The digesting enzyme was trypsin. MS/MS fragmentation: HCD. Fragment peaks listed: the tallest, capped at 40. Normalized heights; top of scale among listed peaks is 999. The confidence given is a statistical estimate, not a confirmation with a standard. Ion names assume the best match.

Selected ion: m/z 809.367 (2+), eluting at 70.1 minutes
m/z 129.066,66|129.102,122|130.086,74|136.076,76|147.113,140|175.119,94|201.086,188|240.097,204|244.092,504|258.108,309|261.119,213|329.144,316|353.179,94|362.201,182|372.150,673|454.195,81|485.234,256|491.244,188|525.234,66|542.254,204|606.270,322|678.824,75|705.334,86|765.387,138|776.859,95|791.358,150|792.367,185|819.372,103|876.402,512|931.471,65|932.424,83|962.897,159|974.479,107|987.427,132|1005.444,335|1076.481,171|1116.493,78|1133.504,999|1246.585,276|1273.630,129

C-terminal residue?
It is lysine (K).

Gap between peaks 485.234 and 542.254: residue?
A residue mass of 57.021, that of glycine (G), matches the observed gap of 57.020.

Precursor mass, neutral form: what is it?
In daltons, 1616.719, from (m/z − 1.00728) × 2.

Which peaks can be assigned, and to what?
y1 = 147.113, y3 = 362.201, y4 = 491.244, y5 = 606.270, y6 = 705.334, y8 = 876.402, y9 = 1005.444, y10 = 1076.481, y11 = 1133.504, y12 = 1246.585, b2 = 244.092, b3 = 372.150, b4 = 485.234, b5 = 542.254, y1-H2O = 129.102, y1-NH3 = 130.086, y9-H2O = 987.427, y13-H2O²⁺ = 678.824, int. GA = 129.066, int. AE = 201.086, int. EQ-H2O = 240.097, int. EQ = 258.108, int. NVD = 329.144

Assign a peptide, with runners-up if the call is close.
(+43.01)-AEQLGAEGNVDESQK (0.99)

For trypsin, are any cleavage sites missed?
No, none.